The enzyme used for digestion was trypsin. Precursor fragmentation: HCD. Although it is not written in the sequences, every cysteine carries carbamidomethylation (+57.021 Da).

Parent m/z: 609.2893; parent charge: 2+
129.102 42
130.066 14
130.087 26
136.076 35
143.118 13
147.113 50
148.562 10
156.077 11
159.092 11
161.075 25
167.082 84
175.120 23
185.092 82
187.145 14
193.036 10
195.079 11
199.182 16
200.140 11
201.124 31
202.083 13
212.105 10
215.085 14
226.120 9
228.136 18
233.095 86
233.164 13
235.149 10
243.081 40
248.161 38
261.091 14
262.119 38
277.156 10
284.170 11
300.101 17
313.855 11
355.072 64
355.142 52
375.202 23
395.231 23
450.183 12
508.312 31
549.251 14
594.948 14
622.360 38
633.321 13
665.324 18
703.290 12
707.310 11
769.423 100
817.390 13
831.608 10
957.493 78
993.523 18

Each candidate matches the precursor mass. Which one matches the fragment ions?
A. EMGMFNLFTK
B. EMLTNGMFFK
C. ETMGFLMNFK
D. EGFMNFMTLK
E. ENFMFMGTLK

Choice A (EMGMFNLFTK). The b and y ion matches total 8 for A, 3 for B, 1 for C, 1 for D and 1 for E.

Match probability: 0.99
Assignments: 129.102 -> y1-H2O; 130.087 -> y1-NH3; 147.113 -> y1; 233.095 -> a2; 243.081 -> b2-H2O; 248.161 -> y2; 261.091 -> b2; 300.101 -> b3-H2O; 375.202 -> int. FNL; 395.231 -> y3; 450.183 -> int. GMFN; 508.312 -> y4; 622.360 -> y5; 769.423 -> y6; 957.493 -> y8